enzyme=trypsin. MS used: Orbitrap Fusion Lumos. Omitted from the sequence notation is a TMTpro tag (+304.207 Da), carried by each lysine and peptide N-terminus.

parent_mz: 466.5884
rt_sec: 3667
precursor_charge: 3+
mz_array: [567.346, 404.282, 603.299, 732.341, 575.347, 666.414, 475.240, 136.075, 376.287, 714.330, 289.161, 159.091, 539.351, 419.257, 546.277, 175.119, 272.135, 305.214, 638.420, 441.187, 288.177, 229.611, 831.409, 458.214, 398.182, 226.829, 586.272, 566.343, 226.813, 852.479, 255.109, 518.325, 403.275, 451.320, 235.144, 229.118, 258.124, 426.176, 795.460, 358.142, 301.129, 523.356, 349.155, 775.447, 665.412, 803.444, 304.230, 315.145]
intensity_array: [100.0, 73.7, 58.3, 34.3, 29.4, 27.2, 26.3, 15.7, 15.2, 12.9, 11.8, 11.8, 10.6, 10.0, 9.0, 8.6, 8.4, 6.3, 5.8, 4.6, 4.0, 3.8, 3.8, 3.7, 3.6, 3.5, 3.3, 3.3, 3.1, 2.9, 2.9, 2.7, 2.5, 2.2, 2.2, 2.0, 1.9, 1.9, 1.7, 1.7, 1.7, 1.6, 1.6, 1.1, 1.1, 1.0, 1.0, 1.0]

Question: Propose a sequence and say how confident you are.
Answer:
- VYVEGAWNR	0.99

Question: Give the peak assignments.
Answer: 175.119 y1, 289.161 y2, 475.240 y3, 546.277 y4, 603.299 y5, 732.341 y6, 831.409 y7, 404.282 b1, 567.346 b2, 666.414 b3, 795.460 b4, 852.479 b5, 272.135 y2-NH3, 458.214 y3-NH3, 229.611 y3-NH3^2, 586.272 y5-NH3, 714.330 y6-H2O, 376.287 a1, 539.351 a2, 638.420 a3, 229.118 int VE, 258.124 int AW, 301.129 int WN, 315.145 int GAW, 136.075 imm. Y, 159.091 imm. W, 305.214 tag ion

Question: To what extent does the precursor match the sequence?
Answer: The calculated m/z is 466.5881, so the error is +0.7 ppm.

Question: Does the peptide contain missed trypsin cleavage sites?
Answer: None.

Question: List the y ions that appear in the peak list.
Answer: y1, y2, y3, y4, y5, y6 and y7.